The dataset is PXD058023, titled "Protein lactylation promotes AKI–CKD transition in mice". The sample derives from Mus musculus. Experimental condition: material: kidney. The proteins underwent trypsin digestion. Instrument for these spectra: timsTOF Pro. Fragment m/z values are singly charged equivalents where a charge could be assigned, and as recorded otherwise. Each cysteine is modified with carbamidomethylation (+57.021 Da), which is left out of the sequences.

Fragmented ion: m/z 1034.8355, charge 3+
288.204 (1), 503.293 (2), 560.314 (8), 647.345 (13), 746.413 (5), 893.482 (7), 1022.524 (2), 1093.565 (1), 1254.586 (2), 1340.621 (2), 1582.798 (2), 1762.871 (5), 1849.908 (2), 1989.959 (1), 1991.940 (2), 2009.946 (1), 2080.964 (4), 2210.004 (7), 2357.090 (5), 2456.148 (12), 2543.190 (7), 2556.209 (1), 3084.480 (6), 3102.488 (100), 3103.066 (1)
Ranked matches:
- YTALVDQEEKEDVK[GG]SCAEFVSGSQLR (prob. 20%)
- YTALVDQEEK[GG]EDVKSCAEFVSGSQLR (prob. 15%)
Positional isomers that this scan does not fully resolve.
Precursor neutral mass: 3101.485 Da
Peak identities under the best match: parent+ at 3102.488, y6+ at 647.345, b20+ at 2456.148, y5+ at 560.314, b18+ at 2210.004, y8+ at 893.482, b21+ at 2543.190, b19+ at 2357.090, y7+ at 746.413, b14+ at 1762.871, b17+ at 2080.964, y9+ at 1022.524, b16-H2O+ at 1991.940, b15+ at 1849.908, y12+ at 1340.621, y4+ at 503.293, y10+ at 1093.565, b16+ at 2009.946, y2+ at 288.204